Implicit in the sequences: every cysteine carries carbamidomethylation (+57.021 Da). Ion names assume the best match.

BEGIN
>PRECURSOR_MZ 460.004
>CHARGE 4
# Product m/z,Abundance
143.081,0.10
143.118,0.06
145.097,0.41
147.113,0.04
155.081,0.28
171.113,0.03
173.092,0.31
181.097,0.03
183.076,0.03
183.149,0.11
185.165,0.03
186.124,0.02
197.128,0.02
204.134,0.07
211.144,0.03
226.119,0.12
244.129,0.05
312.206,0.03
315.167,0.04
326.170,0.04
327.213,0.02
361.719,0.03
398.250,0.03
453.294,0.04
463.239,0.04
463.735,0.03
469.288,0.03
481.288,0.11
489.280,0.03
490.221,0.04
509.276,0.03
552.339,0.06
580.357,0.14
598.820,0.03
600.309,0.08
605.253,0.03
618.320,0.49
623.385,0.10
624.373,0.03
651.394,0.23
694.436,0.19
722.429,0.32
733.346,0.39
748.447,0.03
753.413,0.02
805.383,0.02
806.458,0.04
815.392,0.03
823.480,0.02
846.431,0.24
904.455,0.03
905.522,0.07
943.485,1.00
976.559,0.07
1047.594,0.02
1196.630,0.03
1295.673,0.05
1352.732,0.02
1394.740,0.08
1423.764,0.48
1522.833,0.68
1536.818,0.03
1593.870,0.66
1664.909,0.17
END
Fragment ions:
943.485,y8
1522.833,y14
1593.870,y15
618.320,y5
1423.764,y13
145.097,a2
733.346,y6
173.092,b2
155.081,b2-H2O
846.431,y7
1664.909,y16
226.119,b3-H2O
183.149,int PL-CO
143.081,int AA
600.309,y5-H2O
204.134,y2
143.118,int AV-CO
244.129,b3
326.170,int PLD
147.113,y1
463.239,y8-H2O++
315.167,b4
211.144,int PL
463.735,y8-NH3++
398.250,int AVAR
171.113,int AV
1196.630,y11
489.280,y4
598.820,y11++
327.213,int VAR
753.413,y14-NH3++
197.128,int VP
186.124,y2-H2O
1352.732,y12
Peptide call: ATAAVARPGVPLDEREGK, 99%
Mods: none | Formula: C78H133N25O26 | Bonds covered: 13 of 17 | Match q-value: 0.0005 | Protein: Propionyl-CoA carboxylase alpha chain, mitochondrial (pcca-1, Q19842) | Residues: 17-34 | Termini: one end was not made by the enzyme

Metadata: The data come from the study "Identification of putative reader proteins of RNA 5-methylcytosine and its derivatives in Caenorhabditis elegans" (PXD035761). Material from Caenorhabditis elegans was analysed. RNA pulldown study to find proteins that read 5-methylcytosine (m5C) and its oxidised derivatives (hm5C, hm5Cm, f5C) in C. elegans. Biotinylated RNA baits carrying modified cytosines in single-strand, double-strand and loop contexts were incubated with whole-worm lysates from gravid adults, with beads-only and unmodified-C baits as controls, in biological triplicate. Sample conditions: material: whole worm lysate, RNA bait pulldown; time: gravid adult; medium: NGM plates with E. coli HB101. Digested with trypsin. The mass spectrometer used for acquisition was Q Exactive. Fragment peaks have been charge-reduced to 1+ wherever their charge could be determined.